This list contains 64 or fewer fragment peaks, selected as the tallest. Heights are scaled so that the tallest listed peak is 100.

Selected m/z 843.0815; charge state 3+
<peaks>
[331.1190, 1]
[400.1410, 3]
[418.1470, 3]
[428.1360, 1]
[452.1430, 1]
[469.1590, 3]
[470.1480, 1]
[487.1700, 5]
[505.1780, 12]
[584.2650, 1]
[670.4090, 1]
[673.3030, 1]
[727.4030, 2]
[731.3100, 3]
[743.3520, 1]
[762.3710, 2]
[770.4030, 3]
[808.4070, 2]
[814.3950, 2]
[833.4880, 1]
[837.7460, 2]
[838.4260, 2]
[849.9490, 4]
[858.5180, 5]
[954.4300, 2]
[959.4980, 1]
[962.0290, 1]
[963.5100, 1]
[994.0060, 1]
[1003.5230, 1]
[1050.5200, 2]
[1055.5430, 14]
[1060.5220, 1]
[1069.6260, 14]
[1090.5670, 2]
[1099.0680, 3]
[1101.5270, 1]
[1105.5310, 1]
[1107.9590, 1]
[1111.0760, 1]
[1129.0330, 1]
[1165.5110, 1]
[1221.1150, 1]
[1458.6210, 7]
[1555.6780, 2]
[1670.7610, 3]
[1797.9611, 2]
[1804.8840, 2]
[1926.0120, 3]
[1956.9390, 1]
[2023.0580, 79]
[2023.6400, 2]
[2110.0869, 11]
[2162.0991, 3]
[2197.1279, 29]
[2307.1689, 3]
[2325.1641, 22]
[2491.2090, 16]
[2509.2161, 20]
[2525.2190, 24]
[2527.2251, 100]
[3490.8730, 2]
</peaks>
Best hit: SDQSSPEVDEDRIPNPLLKSTLS
Confidence: near certain
Alternative assignments: none found
Molecular formula: C106H175N29O42; Mass error: -8.8 ppm; Matched intensity: 72%; Bond coverage: 9 of 22; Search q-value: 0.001; Order taken from the database: S1-D2, E7-E10, D11-I13, P16-S23
Assigned peaks:
| m/z | ion |
|---|---|
| 331.1190 | b3 |
| 400.1410 | b4-H2O |
| 418.1470 | b4 |
| 487.1700 | b5-H2O |
| 505.1780 | b5 |
| 727.4030 | y13++ |
| 858.5180 | y8 |
| 963.5100 | y17++ |
| 1003.5230 | y18-NH3++ |
| 1055.5430 | y19++ |
| 1069.6260 | y10 |
| 1090.5670 | y20-NH3++ |
| 1099.0680 | y20++ |
| 1458.6210 | b13 |
| 1555.6780 | b14 |
| 1926.0120 | y17 |
| 2023.0580 | y18 |
| 2110.0869 | y19 |
| 2197.1279 | y20 |
| 2307.1689 | y21-H2O |
| 2325.1641 | y21 |
| 2527.2251 | parent |

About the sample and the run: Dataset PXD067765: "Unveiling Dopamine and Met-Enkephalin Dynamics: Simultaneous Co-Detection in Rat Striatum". The sample was obtained from Rattus norvegicus. Sample details: material: striatal slice releasate; extract: C18 microbead capture. No protease was used to prepare these peptides. Measured on timsTOF Pro 2.